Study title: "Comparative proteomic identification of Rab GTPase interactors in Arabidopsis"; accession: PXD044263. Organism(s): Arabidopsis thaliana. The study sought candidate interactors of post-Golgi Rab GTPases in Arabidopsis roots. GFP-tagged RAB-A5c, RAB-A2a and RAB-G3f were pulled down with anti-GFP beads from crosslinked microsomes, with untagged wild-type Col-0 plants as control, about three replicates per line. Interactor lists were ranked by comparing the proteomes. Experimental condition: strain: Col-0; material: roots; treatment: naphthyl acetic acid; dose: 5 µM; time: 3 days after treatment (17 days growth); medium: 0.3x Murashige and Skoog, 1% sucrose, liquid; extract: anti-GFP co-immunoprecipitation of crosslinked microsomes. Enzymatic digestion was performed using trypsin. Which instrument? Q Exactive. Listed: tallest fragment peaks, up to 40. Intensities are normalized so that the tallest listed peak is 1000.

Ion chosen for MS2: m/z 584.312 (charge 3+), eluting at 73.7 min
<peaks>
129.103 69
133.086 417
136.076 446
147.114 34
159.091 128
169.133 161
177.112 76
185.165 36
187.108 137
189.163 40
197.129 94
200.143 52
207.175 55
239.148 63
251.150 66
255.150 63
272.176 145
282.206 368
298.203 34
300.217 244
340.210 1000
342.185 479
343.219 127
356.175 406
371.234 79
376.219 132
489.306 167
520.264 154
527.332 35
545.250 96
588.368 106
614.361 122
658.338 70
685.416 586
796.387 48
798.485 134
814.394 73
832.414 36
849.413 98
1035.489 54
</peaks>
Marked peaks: 147.11 [y_1 +K]; 376.22 [y_4 +SAA]; 489.31 [y_5 +I]; 588.37 [y_6 +V]; 685.42 [y_7 +P]; 343.22 [y_7^2]; 251.15 [b_2 +IH]; 545.25 [b_4 +FM(+15.99)]; 658.34 [b_5 +L]; 832.41 [b_7 +SS]; 129.10 [y_1-H2O]; 814.39 [b_7-H2O]; 136.08 [imm Y]
Peptide matches:
- IHFM(+15.99)LSSYAPVISAAK, confident
Modified residues: oxidation on M4 | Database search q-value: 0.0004